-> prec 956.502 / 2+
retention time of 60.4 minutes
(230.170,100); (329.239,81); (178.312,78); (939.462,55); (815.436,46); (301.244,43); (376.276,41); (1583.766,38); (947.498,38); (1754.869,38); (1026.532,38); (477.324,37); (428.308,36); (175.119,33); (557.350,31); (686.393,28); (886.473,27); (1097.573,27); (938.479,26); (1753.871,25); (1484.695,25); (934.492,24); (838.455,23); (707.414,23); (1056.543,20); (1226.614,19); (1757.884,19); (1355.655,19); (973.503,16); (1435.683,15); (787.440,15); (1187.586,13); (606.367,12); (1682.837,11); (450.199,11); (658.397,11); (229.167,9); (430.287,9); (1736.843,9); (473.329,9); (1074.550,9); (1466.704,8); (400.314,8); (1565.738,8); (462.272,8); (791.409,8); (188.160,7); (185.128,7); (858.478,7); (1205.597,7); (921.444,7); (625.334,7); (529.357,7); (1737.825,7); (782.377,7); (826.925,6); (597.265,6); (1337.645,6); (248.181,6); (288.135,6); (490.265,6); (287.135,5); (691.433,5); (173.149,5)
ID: [+229.1629]-VVEEEASTMTETK[+229.1629]
Confidence: 99%
Explained intensity: 65%
Annotation: 230.170 [intact tag] | 301.244 [a1+] | 329.239 [b1+] | 376.276 [y1+] | 400.314 [a2+] | 428.308 [b2+] | 477.324 [y2+] | 529.357 [a3+] | 557.350 [b3+] | 606.367 [y3+] | 658.397 [a4+] | 686.393 [b4+] | 707.414 [y4+] | 787.440 [a5+] | 815.436 [b5+] | 838.455 [y5+] | 858.478 [a6+] | 886.473 [b6+] | 947.498 [prec-H2O++] | 973.503 [b7+] | 1026.532 [y7+] | 1056.543 [b8-H2O+] | 1074.550 [b8+] | 1097.573 [y8+] | 1187.586 [b9-H2O+] | 1205.597 [b9+] | 1226.614 [y9+] | 1337.645 [y10-H2O+] | 1355.655 [y10+] | 1435.683 [b11+] | 1484.695 [y11+] | 1583.766 [y12+]

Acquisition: Organism: Arabidopsis thaliana. The sample: strain: Col-4; material: seedlings; genotype: wild type; medium: half-strength Murashige and Skoog, 1% sucrose, agar; fraction: 5. The protease used was trypsin. Tandem mass spectra were obtained on Orbitrap Fusion Lumos by means of HCD fragmentation.